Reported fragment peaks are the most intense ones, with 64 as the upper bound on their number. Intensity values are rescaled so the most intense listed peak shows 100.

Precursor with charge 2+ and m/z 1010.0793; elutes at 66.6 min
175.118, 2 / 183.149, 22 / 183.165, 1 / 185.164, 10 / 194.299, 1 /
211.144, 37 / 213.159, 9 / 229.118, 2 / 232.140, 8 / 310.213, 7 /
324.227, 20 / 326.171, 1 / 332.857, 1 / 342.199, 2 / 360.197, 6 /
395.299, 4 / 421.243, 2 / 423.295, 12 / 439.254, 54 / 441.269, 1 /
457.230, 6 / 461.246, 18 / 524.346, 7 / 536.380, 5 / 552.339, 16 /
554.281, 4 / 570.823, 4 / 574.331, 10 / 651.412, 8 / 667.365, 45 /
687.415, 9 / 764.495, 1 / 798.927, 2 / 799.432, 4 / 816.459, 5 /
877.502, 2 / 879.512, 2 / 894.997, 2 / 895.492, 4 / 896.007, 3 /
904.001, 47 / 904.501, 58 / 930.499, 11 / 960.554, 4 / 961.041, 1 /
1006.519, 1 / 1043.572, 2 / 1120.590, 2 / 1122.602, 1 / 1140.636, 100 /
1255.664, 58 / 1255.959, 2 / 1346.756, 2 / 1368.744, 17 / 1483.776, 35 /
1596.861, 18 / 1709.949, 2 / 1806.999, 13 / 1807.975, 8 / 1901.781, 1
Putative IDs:
1. VIPLLDIDPINELLTQGR (99%)
Mods: none
Chemical formula: C91H155N23O28
Share of listed intensity explained: 94%
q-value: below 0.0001
Source protein: Importin N-terminal domain-containing protein (NEZAVI_LOCUS460, A0A9P0GZ94)
Location: 848-865
Order not shown by the fragments: none
Peaks accounted for:
  175.12 y1
  183.15 internal-IP-CO
  185.16 a2
  211.14 internal-IP
  213.16 b2
  229.12 internal-LD
  232.14 y2
  310.21 b3
  324.23 internal-IPL
  326.17 internal-IDP
  342.20 internal-LLD
  360.20 y3
  395.30 a4
  423.30 b4
  439.25 internal-PLLD
  457.23 internal-LDID
  461.25 y4
  536.38 b5
  552.34 internal-PLLDI
  570.82 y10²⁺
  574.33 y5
  651.41 b6
  667.37 internal-PLLDID
  687.42 y6
  764.50 b7
  798.93 y14²⁺
  799.43 y7-NH3
  816.46 y7
  879.51 b8
  895.00 y16-H2O²⁺
  895.49 y16-NH3²⁺
  904.00 y16²⁺
  904.50 y16²⁺ 13C
  930.50 y8
  960.55 y17²⁺
  1043.57 y9
  1140.64 y10
  1255.66 y11
  1368.74 y12
  1483.78 y13
  1596.86 y14
  1709.95 y15
  1807.00 y16

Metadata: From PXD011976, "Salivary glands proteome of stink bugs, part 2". Sample origin: Nezara viridula. The peptides come from proteins digested with trypsin. The spectra were recorded on Q Exactive Plus.